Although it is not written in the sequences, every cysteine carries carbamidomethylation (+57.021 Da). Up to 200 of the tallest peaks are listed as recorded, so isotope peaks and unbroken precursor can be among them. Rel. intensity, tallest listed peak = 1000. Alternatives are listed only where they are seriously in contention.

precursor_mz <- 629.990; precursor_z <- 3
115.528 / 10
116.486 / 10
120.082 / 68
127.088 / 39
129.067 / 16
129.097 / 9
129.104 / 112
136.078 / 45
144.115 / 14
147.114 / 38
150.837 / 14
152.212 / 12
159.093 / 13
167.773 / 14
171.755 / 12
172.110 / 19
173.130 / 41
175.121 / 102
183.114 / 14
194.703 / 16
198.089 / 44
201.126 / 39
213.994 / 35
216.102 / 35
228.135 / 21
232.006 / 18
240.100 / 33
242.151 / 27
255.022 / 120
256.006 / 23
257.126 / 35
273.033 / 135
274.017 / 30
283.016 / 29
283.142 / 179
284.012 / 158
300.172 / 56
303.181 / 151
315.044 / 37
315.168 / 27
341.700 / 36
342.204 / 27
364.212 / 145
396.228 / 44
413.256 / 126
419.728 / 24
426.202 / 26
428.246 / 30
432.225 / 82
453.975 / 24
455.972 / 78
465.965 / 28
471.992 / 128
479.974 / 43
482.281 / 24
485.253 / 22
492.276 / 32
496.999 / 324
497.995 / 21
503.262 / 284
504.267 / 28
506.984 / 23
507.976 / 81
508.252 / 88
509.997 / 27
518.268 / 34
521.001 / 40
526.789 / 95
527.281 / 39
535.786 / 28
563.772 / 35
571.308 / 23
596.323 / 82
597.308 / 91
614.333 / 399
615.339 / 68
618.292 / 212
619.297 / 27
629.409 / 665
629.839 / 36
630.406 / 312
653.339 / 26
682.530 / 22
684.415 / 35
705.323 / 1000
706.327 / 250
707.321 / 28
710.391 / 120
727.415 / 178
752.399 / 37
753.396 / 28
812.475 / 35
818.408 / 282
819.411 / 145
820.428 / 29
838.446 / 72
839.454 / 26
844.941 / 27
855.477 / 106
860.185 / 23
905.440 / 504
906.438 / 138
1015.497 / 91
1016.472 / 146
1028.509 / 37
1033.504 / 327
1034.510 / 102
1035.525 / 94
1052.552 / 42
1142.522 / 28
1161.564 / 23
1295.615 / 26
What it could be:
1) [+43.0058]-KQISNLQQSISDAEQR: 0.99
Bonds covered: 14 of 15
Source protein: Keratin, type II cytoskeletal 1 (KRT1, P04264)
Protein's organism: Homo sapiens
Residues the ladder does not order: S4-N5
Identified fragments:
mz,ion
144.12,a1
172.11,b1
173.13,int IS-CO
175.12,y1
183.11,int IS-H2O
198.09,int QS-H2O
201.13,int IS
216.10,int QS
228.14,int NL
242.15,int QI
257.13,int QQ
283.14,b2-NH3
300.17,b2
303.18,y2
315.17,int ISN
364.21,b6++
396.23,b3-NH3
413.26,b3
419.73,b7-NH3++
428.25,b7++
432.23,y3
482.28,b4-H2O
485.25,y4-H2O
492.28,b8++
503.26,y4
504.27,y4 isotope
508.25,y9-H2O++
526.79,b9-H2O++
527.28,b9-NH3++
535.79,b9++
596.32,b5-H2O
597.31,b5-NH3
614.33,b5
615.34,b5 isotope
618.29,y5
619.30,y5 isotope
705.32,y6
706.33,y6 isotope
710.39,b6-NH3
727.42,b6
818.41,y7
819.41,y7 isotope
838.45,b7-NH3
839.45,b7-NH3 isotope
855.48,b7
905.44,y8
906.44,y8 isotope
1015.50,y9-H2O
1016.47,y9-NH3
1033.50,y9
1034.51,y9 isotope
1052.55,b9-H2O
1161.56,y10

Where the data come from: Sampled organism(s): Homo sapiens. Digestion enzyme: trypsin. Fragmentation used: HCD.